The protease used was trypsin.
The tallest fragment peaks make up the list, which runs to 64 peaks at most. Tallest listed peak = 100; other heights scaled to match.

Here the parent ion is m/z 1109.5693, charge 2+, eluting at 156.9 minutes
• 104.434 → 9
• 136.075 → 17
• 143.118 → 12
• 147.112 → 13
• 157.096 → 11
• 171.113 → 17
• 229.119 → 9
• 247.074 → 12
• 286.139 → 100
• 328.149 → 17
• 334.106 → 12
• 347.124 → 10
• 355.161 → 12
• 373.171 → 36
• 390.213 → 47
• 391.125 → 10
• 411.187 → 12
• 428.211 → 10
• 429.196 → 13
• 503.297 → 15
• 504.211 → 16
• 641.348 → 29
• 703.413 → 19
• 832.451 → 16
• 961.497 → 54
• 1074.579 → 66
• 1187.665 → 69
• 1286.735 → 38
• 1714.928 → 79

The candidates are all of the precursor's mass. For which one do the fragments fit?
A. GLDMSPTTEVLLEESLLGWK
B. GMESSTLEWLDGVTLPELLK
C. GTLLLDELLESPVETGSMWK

Option A, GLDMSPTTEVLLEESLLGWK.

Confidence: probable, 95%
Peaks accounted for:
286.139	b3
1714.928	y15
1187.665	y10
1074.579	y9
961.497	y8
390.213	y3
1286.735	y11
641.348	internal PTTEVL
703.413	y6
171.113	b2
832.451	y7
504.211	b5
503.297	y4
429.196	internal PTTE
147.112	y1
247.074	internal DM
334.106	internal DMS
143.118	a2
229.119	internal LD